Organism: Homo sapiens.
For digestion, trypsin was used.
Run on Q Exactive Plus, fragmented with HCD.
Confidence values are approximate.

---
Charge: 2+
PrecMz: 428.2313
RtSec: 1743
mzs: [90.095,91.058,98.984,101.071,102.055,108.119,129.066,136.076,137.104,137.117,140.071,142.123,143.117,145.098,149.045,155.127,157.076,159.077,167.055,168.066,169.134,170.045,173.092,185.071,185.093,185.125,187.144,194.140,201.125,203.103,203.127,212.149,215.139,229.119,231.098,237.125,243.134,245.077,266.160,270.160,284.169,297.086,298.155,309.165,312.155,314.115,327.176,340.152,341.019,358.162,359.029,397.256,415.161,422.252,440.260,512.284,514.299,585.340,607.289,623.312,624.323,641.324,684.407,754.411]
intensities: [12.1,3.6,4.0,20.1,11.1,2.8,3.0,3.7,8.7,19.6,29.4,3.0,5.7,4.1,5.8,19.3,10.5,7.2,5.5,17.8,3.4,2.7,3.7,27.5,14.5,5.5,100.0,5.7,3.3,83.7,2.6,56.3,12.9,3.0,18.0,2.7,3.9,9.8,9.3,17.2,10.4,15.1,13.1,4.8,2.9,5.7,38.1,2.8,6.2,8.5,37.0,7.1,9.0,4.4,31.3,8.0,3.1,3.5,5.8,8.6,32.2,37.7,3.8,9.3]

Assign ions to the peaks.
[(102.055, "immonium E"), (187.144, "a2"), (215.139, "b2"), (340.152, "LED-H2O internal"), (358.162, "LED internal"), (397.256, "y3"), (512.284, "y4"), (623.312, "y5-H2O"), (641.324, "y5"), (754.411, "y6")]

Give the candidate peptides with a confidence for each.
TLEDHLK (high)